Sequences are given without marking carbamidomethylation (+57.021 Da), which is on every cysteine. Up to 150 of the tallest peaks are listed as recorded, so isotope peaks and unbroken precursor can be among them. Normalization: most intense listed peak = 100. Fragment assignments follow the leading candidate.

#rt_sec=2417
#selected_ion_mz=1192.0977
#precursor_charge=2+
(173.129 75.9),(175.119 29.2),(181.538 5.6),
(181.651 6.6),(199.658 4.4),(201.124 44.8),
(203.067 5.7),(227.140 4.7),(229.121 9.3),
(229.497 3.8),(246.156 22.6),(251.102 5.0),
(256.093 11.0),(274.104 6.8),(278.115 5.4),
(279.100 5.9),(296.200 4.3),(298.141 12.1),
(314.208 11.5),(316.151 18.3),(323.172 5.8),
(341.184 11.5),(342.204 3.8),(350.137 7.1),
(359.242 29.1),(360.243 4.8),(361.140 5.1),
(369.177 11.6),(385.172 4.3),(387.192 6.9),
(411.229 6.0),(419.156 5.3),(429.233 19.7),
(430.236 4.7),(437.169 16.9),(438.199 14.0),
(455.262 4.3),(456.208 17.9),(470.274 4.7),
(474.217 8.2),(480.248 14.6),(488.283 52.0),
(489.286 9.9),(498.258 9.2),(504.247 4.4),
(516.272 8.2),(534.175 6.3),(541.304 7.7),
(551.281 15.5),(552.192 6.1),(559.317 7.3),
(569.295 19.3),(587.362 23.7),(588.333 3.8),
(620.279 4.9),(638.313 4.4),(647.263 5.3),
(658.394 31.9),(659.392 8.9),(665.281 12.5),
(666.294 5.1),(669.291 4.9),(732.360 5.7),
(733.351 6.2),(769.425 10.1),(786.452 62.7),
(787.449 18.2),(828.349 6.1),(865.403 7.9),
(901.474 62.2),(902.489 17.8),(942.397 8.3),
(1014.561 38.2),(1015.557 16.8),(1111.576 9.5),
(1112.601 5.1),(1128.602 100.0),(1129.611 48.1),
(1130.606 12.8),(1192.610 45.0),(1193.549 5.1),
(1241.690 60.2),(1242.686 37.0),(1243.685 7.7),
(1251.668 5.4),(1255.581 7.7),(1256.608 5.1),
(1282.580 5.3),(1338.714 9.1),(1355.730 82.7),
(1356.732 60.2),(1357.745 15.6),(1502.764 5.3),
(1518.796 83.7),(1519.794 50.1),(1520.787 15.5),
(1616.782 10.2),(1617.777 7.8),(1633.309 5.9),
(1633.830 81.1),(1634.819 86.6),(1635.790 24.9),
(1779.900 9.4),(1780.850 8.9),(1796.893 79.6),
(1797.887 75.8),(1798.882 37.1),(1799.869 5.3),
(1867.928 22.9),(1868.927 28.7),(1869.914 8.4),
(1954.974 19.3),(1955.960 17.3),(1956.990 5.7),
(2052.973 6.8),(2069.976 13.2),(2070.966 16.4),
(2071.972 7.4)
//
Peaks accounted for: y1 +R = 175.119; y2 +A = 246.156; y3 +L = 359.242; y4 +E = 488.283; y5 +V = 587.362; y6 +A = 658.394; y7 +Q = 786.452; y8 +D = 901.474; y9 +L = 1014.561; y10 +N = 1128.602; y11 +L = 1241.690; y12 +N = 1355.730; y13 +Y = 1518.796; y14 +D = 1633.830; y15 +Y = 1796.893; y16 +A = 1867.928; y17 +S = 1954.974; y18 +D = 2069.976; b2 +SI = 201.124; b3 +L = 314.208; b4 +D = 429.233; b5 +S = 516.272; b8 +AYD = 865.403; b11 +YNL = 1255.581; y4-H2O = 470.274; y7-NH3 = 769.425; y10-NH3 = 1111.576; y12-NH3 = 1338.714; y14-NH3 = 1616.782; y18-NH3 = 2052.973; b3-H2O = 296.200; b4-H2O = 411.229; b5-H2O = 498.258; b6-H2O = 569.295; b7-H2O = 732.360; a2 = 173.129; int(DS) = 203.067; int(LD) = 229.121; int(YD-CO) = 251.102; int(DSA-H2O) = 256.093; int(DSA) = 274.104; int(YN) = 278.115; int(YD) = 279.100; int(LDS-H2O) = 298.141; int(LDS) = 316.151; int(ILD) = 342.204; int(AYD) = 350.137; int(LDSA) = 387.192; int(DSAY) = 437.169; int(NLNL) = 455.262; y3 isotope = 360.243; b4 isotope = 430.236; y4 isotope = 489.286; y6 isotope = 659.392; y7 isotope = 787.449; y9 isotope = 1015.557; y10 isotope = 1129.611; y10 2nd isotope = 1130.606; y11 isotope = 1242.686; y11 2nd isotope = 1243.685; y12 isotope = 1356.732; y12 2nd isotope = 1357.745; y13 isotope = 1519.794; y13 2nd isotope = 1520.787; y14-NH3 isotope = 1617.777; y15 isotope = 1797.887; y15 2nd isotope = 1798.882; y16 isotope = 1868.927; y18 isotope = 2070.966; y18 2nd isotope = 2071.972
Ranked matches:
* SILDSAYDYNLNLDQAVELAR (confidence 99%)
Modifications: none
Monoisotopic mass: 2382.1703 Da
Mass error: +4.4 ppm
Backbone bonds with an ion: 19 of 20
Observed mass: 2382.181 Da
Cleavage: one end was not made by the enzyme

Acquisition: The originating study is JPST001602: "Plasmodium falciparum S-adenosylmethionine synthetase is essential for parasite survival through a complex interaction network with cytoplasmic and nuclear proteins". Sample details: organism: Plasmodium falciparum; strain: NF54; extract: streptavidin pull-down of biotinylated proteins; method: nanoLC-MS/MS Orbitrap Exploris 480 DDA positive mode. Digested with trypsin. The data were collected using HCD fragmentation.